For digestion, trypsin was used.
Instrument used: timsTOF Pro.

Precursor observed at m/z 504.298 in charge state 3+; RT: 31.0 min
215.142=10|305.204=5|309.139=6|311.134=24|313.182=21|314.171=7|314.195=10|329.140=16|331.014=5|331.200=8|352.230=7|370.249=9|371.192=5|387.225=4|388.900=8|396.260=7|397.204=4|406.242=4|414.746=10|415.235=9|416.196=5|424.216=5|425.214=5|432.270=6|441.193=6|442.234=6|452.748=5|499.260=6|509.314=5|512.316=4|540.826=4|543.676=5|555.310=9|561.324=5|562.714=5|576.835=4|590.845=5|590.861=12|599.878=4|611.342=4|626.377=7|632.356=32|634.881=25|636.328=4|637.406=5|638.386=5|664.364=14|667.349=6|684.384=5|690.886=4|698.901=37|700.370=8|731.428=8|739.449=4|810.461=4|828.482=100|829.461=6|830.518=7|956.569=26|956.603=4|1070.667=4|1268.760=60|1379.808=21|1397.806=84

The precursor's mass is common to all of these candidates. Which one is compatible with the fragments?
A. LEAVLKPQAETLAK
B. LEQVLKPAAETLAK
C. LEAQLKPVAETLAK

C, that is, LEAQLKPVAETLAK. Matched b and y ion counts: 6 for A, 6 for B and 12 for C.

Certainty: 99%
Fragment assignments: y5 (561.324), y6 +A (632.356), y7 +V (731.428), y8 +P (828.482), y8(2+) (414.746), y9 +K (956.569), y12 +AQL (1268.760), y12(2+) (634.881), y13 +E (1397.806), b3 +LEA (314.171), b4 +Q (442.234), b5 +L (555.310), y8-18 (810.461), y11-17(2+) (590.845), y12-17(2+) (626.377), y13-18 (1379.808), y13-17(2+) (690.886), b4-18 (424.216), a2 (215.142), internal KPVA (396.260), internal PVAETL (611.342)